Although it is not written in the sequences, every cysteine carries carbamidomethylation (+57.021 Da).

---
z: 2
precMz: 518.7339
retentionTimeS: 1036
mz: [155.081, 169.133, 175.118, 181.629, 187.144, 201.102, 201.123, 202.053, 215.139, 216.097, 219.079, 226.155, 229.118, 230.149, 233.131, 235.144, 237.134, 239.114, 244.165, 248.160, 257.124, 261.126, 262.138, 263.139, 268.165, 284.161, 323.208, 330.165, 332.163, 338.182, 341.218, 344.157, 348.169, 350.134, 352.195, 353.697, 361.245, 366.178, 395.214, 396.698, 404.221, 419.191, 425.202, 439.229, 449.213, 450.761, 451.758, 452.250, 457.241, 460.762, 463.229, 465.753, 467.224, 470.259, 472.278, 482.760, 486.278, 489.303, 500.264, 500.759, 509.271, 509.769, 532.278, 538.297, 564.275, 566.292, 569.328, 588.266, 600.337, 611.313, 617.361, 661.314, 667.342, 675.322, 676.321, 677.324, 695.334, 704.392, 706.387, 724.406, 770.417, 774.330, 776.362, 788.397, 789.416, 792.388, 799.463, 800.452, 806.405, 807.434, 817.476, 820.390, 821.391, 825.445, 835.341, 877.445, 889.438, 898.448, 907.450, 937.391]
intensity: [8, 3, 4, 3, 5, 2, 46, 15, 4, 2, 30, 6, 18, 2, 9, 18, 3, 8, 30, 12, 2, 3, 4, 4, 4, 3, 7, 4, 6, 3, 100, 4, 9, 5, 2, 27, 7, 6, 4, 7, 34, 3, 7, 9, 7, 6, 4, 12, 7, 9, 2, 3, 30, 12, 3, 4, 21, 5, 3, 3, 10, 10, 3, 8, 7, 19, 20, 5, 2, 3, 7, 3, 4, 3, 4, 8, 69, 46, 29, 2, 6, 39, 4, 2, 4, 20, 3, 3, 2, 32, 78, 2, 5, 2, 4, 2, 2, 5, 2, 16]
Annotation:
  262.14 y2 +DK
  425.20 y3 +Y
  588.27 y4 +Y
  774.33 y6 +GE
  937.39 y7 +Y
  263.14 b2 +VY
  235.14 a2
Possible sequences: {"VYGEYYDK": "90%"}
Modified residues: none; Intensity explained: 8%; Bond coverage: 5 of 7; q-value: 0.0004; Protein match: TATA-binding protein-associated factor MOT1 (MOT1, P32333); Organism: Saccharomyces cerevisiae; Order taken from the database: G3-E4, D7-K8
Another precursor seems to contribute: DLTHVEPPK (2+, m/z 518.28): b2 229.12, y2 244.17, b3 330.17, y3 341.22, b4 467.22, y4 470.26, b5 566.29, y5 569.33, b6 695.33, y6 706.39, b7 792.39, y7 807.43, b8 889.44

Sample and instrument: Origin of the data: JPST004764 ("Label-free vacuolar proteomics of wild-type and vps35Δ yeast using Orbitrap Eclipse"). In terms of species, the sample is from Saccharomyces cerevisiae. Conditions of this sample: strain: BY4741; material: isolated vacuoles; genotype: vps35 deletion; time: stationary phase. Peptides were generated by digestion with trypsin. Instrument used: Orbitrap Eclipse. Fragmentation used: HCD.